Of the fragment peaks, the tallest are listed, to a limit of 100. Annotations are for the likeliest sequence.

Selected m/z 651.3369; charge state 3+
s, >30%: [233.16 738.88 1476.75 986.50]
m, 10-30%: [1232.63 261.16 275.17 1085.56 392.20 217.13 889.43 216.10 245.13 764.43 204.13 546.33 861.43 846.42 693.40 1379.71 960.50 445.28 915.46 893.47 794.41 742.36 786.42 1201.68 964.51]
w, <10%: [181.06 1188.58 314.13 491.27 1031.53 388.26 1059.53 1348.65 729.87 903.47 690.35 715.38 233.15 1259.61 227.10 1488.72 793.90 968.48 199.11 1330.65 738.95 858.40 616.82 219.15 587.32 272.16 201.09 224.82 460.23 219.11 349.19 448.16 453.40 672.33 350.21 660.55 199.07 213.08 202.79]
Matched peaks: 204.13 (y2) | 275.17 (y3) | 388.26 (y4) | 445.28 (y5) | 546.33 (y6) | 693.40 (y7) | 764.43 (y8) | 915.46 (y9) | 986.50 (y10) | 1085.56 (y11) | 1232.63 (y12) | 616.82 (y12++) | 1379.71 (y13) | 690.35 (y13++) | 1476.75 (y14) | 738.88 (y14++) | 846.42 (y16++) | 261.16 (b2) | 1188.58 (b10) | 1259.61 (b11) | 968.48 (y10-H2O) | 793.90 (y15-H2O++) | 233.16 (a2) | 216.10 (internal-SQ) | 217.13 (internal-PF-CO) | 219.11 (internal-AF) | 245.13 (internal-PF) | 272.16 (internal-TGL) | 392.20 (internal-PFF) | 491.27 (internal-PFFV)
Peptide: FLSQPFFVAEAFTGLAGK with a sodium ion in place of a proton (+21.982 Da) (unlocalised), very likely
Source protein: ATP synthase subunit beta 2 (atpD2, Q8KAC9); Neutral mass: 1950.989 Da

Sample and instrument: Sampled organism(s): Chlorobaculum tepidum TLS. Recorded for this sample: material: whole cell lysate; time: 40 hours post incubation. The proteins underwent trypsin digestion. Ions fragmented via HCD.